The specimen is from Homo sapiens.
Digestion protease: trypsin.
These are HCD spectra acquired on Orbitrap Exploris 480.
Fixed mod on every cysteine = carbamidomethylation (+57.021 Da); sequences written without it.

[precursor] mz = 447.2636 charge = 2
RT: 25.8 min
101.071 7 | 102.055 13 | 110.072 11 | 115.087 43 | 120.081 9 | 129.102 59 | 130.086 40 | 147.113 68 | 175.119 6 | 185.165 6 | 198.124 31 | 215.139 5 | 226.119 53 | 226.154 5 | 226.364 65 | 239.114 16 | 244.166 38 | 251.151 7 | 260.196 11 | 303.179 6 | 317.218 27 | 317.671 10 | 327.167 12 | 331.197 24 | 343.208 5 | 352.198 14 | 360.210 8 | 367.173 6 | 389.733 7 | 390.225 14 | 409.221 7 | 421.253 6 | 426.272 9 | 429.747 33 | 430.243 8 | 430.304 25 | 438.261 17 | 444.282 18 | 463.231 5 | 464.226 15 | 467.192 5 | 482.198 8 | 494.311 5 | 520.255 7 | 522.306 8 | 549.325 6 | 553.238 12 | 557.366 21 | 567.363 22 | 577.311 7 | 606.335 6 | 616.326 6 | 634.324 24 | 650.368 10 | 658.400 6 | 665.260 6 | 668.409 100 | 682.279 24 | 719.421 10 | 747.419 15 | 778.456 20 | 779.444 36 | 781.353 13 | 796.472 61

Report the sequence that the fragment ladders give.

The uncharged mass of the precursor at m/z 447.2636 (2+) is 892.513 Da.

Starting from water plus a proton (19.018), the y series reads from the C-terminus:
y1 147.113: +128.095 = K
y2 260.196: +113.083 = L/I
y3 317.218: +57.022 = G
y4 430.304: +113.086 = L/I
y5 567.363: +137.059 = H
y6 668.409: +101.046 = T
y7 796.472: +128.063 = Q
MH+ minus the last y ion: 97.05 = P

Series: b; read from: N-terminus; start: a proton (1.007):
b2 226.119: +225.112 = perhaps P + Q (order unknown)
b3 327.167: +101.048 = T
b4 464.226: +137.059 = H
b5 577.311: +113.085 = L/I
b6 634.324: +57.013 = G
b7 747.419: +113.095 = L/I
Step from the last b ion to MH+ less water: 128.09 = K

The peptide PQTHLGLK is the match, with a theoretical mass of 892.513 Da. These steps cannot tell L from I.

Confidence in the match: 0.99
Assigned peaks:
101.071 → immonium Q
110.072 → immonium H
129.102 → y1-H2O
130.086 → y1-NH3
147.113 → y1
198.124 → a2
226.119 → b2
239.114 → internal-TH
251.151 → internal-HL
260.196 → y2
317.218 → y3
317.671 → b6++
327.167 → b3
352.198 → internal-THL
367.173 → internal-QTH
389.733 → y7-H2O++
390.225 → y7-NH3++
409.221 → internal-THLG
430.304 → y4
438.261 → parent-H2O++
464.226 → b4
567.363 → y5
577.311 → b5
606.335 → a6
616.326 → b6-H2O
634.324 → b6
668.409 → y6
719.421 → a7
747.419 → b7
778.456 → y7-H2O
779.444 → y7-NH3
796.472 → y7